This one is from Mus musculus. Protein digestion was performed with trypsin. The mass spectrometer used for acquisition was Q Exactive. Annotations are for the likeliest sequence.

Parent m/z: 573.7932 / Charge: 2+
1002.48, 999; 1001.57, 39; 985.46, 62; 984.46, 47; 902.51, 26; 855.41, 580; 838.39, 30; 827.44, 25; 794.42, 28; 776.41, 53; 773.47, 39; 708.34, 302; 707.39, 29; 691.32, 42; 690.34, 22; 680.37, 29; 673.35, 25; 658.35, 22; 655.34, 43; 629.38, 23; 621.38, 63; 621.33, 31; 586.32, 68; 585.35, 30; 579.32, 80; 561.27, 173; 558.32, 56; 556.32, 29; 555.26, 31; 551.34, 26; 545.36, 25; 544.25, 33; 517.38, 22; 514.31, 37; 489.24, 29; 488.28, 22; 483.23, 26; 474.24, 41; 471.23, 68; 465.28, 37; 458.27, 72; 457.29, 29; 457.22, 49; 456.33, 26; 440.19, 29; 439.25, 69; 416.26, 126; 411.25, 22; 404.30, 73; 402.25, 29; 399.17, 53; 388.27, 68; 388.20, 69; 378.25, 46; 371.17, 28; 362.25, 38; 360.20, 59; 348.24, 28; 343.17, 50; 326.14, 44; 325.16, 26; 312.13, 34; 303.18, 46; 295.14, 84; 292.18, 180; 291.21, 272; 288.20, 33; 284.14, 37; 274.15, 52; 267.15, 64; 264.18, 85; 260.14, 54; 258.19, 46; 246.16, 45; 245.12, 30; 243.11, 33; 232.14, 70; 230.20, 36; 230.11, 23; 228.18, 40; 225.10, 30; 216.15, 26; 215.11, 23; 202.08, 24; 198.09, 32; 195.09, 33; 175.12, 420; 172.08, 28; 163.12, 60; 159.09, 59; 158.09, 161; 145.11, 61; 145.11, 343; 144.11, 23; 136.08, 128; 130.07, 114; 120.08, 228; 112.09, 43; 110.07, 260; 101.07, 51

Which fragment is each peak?
y(1) +R = 175.12 | y(2) +G = 232.14 | y(3) +Q = 360.20 | y(4) +N = 474.24 | y(5) +S = 561.27 | y(6) +F = 708.34 | y(7) +F = 855.41 | b(1) +[+144.1021]-F = 292.18 | b(2) +F = 439.25 | b(3) +F = 586.32 | b(4) +S = 673.35 | y(1)-NH3 = 158.09 | y(2)-NH3 = 215.11 | y(3)-NH3 = 343.17 | y(4)-NH3 = 457.22 | y(5)-NH3 = 544.25 | y(6)-H2O = 690.34 | y(6)-NH3 = 691.32 | y(7)-NH3 = 838.39 | b(4)-H2O = 655.34 | a(1) = 264.18 | a(2) = 411.25 | a(3) = 558.32 | imm(Q) = 101.07 | imm(R-NH3) = 112.09 | imm(F) = 120.08 | tag ion = 145.11

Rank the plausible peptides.
[+144.1021]-FFFSNQGR
Probability: 0.99

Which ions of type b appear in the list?
b1, b2, b3 and b4.

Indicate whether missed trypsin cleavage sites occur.
Zero missed sites.